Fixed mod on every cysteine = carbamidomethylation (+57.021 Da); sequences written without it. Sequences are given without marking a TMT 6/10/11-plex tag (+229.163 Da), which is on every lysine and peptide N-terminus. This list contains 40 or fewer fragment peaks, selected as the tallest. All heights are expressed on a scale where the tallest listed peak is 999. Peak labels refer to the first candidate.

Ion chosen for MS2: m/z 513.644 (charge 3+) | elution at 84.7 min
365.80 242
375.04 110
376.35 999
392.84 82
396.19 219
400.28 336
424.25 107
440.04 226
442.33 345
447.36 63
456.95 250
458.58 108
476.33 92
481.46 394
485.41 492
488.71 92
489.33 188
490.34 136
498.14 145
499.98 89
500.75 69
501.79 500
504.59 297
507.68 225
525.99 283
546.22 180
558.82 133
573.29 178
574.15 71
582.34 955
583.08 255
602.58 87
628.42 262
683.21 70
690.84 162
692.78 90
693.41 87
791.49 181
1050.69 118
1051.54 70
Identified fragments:
- y1+, 376.35
- y2+, 489.33
- y3+, 546.22
- y5++, 375.04
- b4+, 628.42
- b5+, 791.49
- b5++, 396.19
- b6++, 440.04
- b8+, 1050.69
- b8++, 525.99
- b9++, 582.34
- y6-H2O++, 447.36
- b9-H2O++, 573.29
- prec-H2O+++, 507.68
- b8+ iso1, 1051.54
Peptide call: TALIYSDGLK
Estimated confidence: 99%
Modifications: only the fixed ones; Calculated mass: 1537.9121 Da; Explained intensity: 47%; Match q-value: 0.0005; From protein: Kinetochore-associated protein 1 (KNTC1, P50748); Residues: 504-513; Residues the ladder does not order: T1-I4

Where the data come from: The biological material was derived from Homo sapiens. The sample: fraction: 17. Enzyme: trypsin. How were the spectra acquired? On Orbitrap Fusion Lumos, using CID. MS2 resolution: low (0.5 m/z tolerance).